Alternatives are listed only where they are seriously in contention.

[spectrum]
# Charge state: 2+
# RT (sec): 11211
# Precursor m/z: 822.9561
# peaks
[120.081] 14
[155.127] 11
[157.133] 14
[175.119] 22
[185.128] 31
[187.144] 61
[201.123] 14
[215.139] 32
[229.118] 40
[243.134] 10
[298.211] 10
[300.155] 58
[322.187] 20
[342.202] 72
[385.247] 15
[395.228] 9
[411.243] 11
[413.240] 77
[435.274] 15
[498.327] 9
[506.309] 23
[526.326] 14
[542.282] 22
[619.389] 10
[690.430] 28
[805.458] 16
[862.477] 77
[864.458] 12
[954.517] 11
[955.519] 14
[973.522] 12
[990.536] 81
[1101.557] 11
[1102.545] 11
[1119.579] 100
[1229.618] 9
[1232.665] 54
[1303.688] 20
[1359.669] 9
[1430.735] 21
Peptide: IDLALEQGDALALFR - high
Chemical formula: C74H121N19O23
Mass error: +5.7 ppm
Share of listed intensity explained: 82%
Backbone bonds with an ion: 13 of 14
Residues the ladder does not order: I1-D2
What each peak is: {"120.081": "immonium F", "157.133": "internal-LA-28", "175.119": "y1", "185.128": "internal-LA", "201.123": "a2", "215.139": "internal-LE-28", "229.118": "b2", "243.134": "internal-LE", "298.211": "internal-LAL", "300.155": "internal-DLA", "322.187": "y2", "342.202": "b3", "385.247": "a4", "395.228": "b4-18", "413.240": "b4", "435.274": "y3", "498.327": "a5", "506.309": "y4", "526.326": "b5", "619.389": "y5", "690.430": "y6", "805.458": "y7", "862.477": "y8", "990.536": "y9", "1102.545": "y10-17", "1119.579": "y10", "1232.665": "y11", "1303.688": "y12"}

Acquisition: The sample is from Homo sapiens. Fragmentation | HCD.